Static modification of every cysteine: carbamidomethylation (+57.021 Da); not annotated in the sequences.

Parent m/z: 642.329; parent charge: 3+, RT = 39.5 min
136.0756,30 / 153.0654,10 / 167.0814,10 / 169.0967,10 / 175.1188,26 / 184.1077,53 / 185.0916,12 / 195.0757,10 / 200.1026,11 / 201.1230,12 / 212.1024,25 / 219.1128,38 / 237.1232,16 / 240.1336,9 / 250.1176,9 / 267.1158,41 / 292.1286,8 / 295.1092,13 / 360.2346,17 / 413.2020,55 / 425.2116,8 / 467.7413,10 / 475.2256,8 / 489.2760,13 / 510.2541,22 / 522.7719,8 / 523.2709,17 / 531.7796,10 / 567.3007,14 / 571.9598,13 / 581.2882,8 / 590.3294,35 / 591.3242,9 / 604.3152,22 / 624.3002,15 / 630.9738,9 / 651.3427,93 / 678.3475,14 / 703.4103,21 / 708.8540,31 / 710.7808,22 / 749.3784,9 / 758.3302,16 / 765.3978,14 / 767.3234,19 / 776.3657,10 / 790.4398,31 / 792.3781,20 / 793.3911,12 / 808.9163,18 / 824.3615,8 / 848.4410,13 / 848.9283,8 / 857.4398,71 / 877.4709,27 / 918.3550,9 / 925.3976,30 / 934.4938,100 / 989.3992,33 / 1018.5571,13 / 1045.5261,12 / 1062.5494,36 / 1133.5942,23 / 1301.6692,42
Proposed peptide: NPPSLDPAAQGSSLTEGKR
Chance of being right: 0.99
Other contenders: none
Molecular formula: C80H133N25O30; Theoretical neutral mass: 1923.9650 Da; Intensity explained: 72%; Cleavages seen: 16 of 18; From protein: Eukaryotic translation initiation factor 5 (A0A7M7QHD9); Residues: 145-163; Taxon: Nasonia vitripennis; Observed mass: 1923.965 Da
Marked peaks: y9 at 934.4938, y13^2 at 651.3427, y17^2 at 857.4398, internal PSLD at 413.2020, a2 at 184.1077, y13 at 1301.6692, y10 at 1062.5494, y5 at 590.3294, y14^2 at 708.8540, y7 at 790.4398, y8 at 877.4709, y1 at 175.1188, b2 at 212.1024, y11 at 1133.5942, internal PPSLD at 510.2541, y18^3 at 604.3152, y6 at 703.4103, b8 at 792.3781, y16^2 at 808.9163, y10-NH3^2 at 523.2709, y3 at 360.2346, b6 at 624.3002, y11^2 at 567.3007, y15^2 at 765.3978, y17^3 at 571.9598, y4 at 489.2760, y17-H2O^2 at 848.4410, internal SL at 201.1230, internal PS at 185.0916, y10-NH3 at 1045.5261, internal AQ at 200.1026, b2-NH3 at 195.0757, internal PS-H2O at 167.0814, internal PA at 169.0967, y10^2 at 531.7796, internal PAA at 240.1336, y10-H2O^2 at 522.7719, y17-NH3^2 at 848.9283, internal PAAQG at 425.2116, internal PSLDPA at 581.2882, b3-NH3 at 292.1286

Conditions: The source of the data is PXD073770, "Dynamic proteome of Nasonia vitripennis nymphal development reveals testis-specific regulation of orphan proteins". Organism(s): Nasonia vitripennis. The protein sample was treated with trypsin for digestion. Mass spectrometer used: Q Exactive HF.